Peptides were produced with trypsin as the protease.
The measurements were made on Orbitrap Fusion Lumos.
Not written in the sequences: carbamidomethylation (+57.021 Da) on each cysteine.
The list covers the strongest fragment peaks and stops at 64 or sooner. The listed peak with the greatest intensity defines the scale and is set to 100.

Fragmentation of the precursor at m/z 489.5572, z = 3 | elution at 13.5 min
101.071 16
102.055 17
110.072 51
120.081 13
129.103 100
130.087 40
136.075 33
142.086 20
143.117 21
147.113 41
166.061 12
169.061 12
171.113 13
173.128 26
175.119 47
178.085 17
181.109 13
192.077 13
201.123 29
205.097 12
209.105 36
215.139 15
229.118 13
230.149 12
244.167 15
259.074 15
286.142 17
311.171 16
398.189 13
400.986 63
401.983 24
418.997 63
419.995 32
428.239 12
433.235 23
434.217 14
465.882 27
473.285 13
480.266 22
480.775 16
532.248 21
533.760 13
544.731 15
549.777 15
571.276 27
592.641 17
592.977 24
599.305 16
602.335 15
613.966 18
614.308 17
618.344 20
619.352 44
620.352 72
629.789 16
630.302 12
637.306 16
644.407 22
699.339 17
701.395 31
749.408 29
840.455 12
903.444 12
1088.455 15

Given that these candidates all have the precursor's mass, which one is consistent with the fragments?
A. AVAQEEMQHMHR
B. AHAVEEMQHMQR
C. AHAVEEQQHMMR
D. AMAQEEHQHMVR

B
Matched b and y ion counts: 2 for A, 10 for B, 6 for C and 1 for D.

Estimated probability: 0.99
Peak assignments:
* 101.07 = Imm-Q
* 102.06 = Imm-E
* 110.07 = Imm-H
* 175.12 = y1
* 181.11 = a2
* 209.11 = b2
* 286.14 = y4^2+
* 434.22 = y3
* 465.88 = y11^3+
* 544.73 = y8^2+
* 571.28 = y4
* 629.79 = y10^2+
* 637.31 = b6
* 699.34 = y5
* 1088.46 = y8